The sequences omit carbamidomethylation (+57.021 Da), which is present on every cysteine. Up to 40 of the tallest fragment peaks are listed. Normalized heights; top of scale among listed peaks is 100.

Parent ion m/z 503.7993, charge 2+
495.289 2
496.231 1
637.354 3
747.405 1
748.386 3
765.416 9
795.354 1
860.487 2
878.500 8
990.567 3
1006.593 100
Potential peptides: {"KIQFK(hib)EK": "favoured, 80%", "KIQFKEK(hib)": "outside chance, 5%", "something else": "outside chance, 15%"}
Same sequence; the site is what is uncertain.
Protein match: Protein transport protein Sec61 subunit alpha isoform 1 (Sec61a1, P61620) | Protein positions: 25-31 | Organism: Mus musculus | Neutral mass: 1005.584 Da
Peak identities under the best match:
mz,ion
495.29,parent-NH3++
637.35,y(4)
747.41,y(5)-H2O
748.39,y(5)-NH3
765.42,y(5)
860.49,b(6)
878.50,y(6)
1006.59,parent

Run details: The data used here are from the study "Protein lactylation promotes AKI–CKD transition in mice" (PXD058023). The biological source of the sample is Mus musculus. Recorded for this sample: material: kidney. enzyme=trypsin. Data were collected on timsTOF Pro. Where isotope peaks gave a fragment's charge, it was converted to its singly charged m/z.